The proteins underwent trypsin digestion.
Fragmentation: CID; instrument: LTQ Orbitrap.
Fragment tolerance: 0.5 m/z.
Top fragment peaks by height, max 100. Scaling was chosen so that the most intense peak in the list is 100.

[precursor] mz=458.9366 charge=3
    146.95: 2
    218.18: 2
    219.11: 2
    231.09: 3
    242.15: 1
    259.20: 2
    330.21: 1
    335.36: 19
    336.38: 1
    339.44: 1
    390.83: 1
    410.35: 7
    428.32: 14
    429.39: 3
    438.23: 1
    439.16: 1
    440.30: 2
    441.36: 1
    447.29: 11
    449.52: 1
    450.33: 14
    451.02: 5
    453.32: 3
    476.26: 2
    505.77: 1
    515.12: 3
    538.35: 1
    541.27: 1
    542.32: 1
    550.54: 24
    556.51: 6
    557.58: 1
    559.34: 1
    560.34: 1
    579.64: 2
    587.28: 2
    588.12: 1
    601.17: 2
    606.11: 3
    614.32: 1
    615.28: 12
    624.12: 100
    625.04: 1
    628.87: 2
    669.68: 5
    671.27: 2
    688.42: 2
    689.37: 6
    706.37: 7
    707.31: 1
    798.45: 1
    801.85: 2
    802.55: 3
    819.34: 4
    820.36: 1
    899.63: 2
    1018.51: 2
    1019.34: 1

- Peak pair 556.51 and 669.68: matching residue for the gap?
  Taking the difference yields 113.17, in agreement with leucine or isoleucine (L/I), residue mass 113.08.

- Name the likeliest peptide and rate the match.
  KFAETEIKPIAK
Probability: 99%

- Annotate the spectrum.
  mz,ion
146.95,y1
259.20,b2-NH3
335.36,y6 2+
428.32,y4
429.39,y4 isotope
450.33,y8 2+
515.12,y9 2+
550.54,y10 2+
556.51,y5
557.58,y5 isotope
579.64,b10 2+
606.11,b11-H2O 2+
624.12,y11 2+
669.68,y6
689.37,b6-NH3
706.37,b6
707.31,b6 isotope
819.34,b7
820.36,b7 isotope

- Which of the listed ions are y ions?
  y1, y4, y5, y6, y8, y9, y10 and y11.